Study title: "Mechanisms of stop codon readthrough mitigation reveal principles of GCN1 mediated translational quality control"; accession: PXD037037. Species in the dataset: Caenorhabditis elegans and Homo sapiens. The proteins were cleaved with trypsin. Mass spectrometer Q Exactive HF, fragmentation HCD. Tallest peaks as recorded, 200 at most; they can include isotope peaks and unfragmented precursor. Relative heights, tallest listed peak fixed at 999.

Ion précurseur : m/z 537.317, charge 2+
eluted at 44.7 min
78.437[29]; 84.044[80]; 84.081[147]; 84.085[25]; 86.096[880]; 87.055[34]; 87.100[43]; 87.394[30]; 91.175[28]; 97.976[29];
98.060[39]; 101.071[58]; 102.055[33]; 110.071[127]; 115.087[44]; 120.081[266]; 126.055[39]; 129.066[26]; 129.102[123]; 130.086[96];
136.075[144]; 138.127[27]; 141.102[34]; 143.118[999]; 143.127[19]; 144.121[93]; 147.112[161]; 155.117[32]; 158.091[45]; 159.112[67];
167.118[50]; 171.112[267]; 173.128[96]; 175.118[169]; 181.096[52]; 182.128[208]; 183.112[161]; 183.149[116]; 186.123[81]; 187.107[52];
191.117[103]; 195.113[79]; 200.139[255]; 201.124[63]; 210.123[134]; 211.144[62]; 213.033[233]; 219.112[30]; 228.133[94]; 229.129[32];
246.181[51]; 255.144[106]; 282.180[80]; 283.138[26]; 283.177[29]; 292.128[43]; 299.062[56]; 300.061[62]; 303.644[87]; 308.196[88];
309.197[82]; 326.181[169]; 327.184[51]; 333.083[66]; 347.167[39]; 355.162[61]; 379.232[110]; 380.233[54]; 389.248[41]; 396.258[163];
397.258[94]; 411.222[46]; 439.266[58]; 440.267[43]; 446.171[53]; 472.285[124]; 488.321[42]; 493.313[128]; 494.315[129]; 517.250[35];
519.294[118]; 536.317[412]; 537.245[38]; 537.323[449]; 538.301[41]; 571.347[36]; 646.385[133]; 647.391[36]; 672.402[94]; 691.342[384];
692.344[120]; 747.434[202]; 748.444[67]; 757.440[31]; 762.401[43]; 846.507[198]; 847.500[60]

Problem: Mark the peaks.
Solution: 86.096 is imm L/I; 200.139 is a2; 747.434 is y7; 846.507 is y8; 175.118 is y1; 210.123 is b2-H2O; 646.385 is y6; 228.133 is b2; 84.044 is imm Q-NH3; 748.444 is y7 13C; 101.071 is a1; 411.222 is b4-NH3; 158.091 is y1-NH3; 87.100 is imm L/I 13C; 488.321 is y4; 389.248 is y3; 647.391 is y6 13C; 571.347 is y5-H2O

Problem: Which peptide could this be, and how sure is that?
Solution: QVVTGTVLTR (prob. 0.99)

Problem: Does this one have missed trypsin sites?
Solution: There are none.

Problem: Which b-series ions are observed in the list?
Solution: b2.

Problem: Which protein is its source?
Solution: Protein ELYS (AHCTF1, Q8WYP5, Homo sapiens), residues 1042 to 1051.

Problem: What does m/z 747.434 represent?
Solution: The peak at m/z 747.434 comes from y7, that is, the last 7 residues (TGTVLTR), charge 1+.